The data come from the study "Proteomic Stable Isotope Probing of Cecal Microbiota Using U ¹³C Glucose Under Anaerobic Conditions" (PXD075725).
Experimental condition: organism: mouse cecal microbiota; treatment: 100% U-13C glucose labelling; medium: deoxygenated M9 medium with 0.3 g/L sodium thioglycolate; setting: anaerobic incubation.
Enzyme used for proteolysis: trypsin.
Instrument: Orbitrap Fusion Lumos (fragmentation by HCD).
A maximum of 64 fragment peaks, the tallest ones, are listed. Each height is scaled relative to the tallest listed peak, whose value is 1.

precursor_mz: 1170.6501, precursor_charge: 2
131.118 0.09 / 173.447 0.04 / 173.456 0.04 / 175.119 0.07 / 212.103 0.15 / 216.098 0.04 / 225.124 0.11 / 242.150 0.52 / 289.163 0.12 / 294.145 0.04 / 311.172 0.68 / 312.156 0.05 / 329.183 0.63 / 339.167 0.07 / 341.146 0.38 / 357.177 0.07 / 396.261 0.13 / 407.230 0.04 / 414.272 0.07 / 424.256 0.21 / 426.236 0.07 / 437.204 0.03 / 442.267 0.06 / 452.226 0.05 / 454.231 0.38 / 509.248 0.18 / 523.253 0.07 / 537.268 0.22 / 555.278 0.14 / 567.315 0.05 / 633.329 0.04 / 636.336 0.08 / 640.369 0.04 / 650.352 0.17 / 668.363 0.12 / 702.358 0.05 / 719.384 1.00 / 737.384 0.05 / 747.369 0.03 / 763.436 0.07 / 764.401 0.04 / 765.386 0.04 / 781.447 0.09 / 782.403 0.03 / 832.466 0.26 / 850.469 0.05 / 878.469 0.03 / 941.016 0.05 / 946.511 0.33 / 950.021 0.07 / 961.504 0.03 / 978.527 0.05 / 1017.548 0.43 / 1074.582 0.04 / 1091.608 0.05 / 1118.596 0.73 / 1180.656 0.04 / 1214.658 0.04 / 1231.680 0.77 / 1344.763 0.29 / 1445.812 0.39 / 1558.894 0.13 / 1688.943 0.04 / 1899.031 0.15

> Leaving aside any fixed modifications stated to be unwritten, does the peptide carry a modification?
Modifications to report: none.

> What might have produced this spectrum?
LQSLPNELTILTANLPLGYNR
Probability correct: 0.99

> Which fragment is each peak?
175.119 (y1) | 212.103 (PN internal) | 216.098 (QS internal) | 225.124 (b2-NH3) | 242.150 (b2) | 289.163 (y2) | 311.172 (b3-H2O) | 312.156 (b3-NH3) | 329.183 (b3) | 339.167 (NEL-H2O internal) | 341.146 (PNE internal) | 357.177 (NEL internal) | 414.272 (a4) | 424.256 (b4-H2O) | 426.236 (QSLP internal) | 442.267 (b4) | 452.226 (y3) | 454.231 (LPNE internal) | 509.248 (y4) | 555.278 (PNELT internal) | 636.336 (b6-NH3) | 668.363 (PNELTI internal) | 702.358 (y6-NH3) | 719.384 (y6) | 764.401 (b7-H2O) | 765.386 (b7-NH3) | 782.403 (b7) | 832.466 (y7) | 878.469 (b8-NH3) | 941.016 (y17-H2O++) | 946.511 (y8) | 950.021 (y17++) | 978.527 (b9-H2O) | 1017.548 (y9) | 1091.608 (b10-H2O) | 1118.596 (y10) | 1214.658 (y11-NH3) | 1231.680 (y11) | 1344.763 (y12) | 1445.812 (y13) | 1558.894 (y14) | 1899.031 (y17)

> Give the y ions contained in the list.
y1, y2, y3, y4, y6, y7, y8, y9, y10, y11, y12, y13, y14 and y17.

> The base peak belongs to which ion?
At m/z 719.384 the ion is y6, which denotes the last 6 residues (PLGYNR), charge 1+.

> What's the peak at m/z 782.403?
The annotation at m/z 782.403 is b7, which stands for the first 7 residues (LQSLPNE), charge 1+.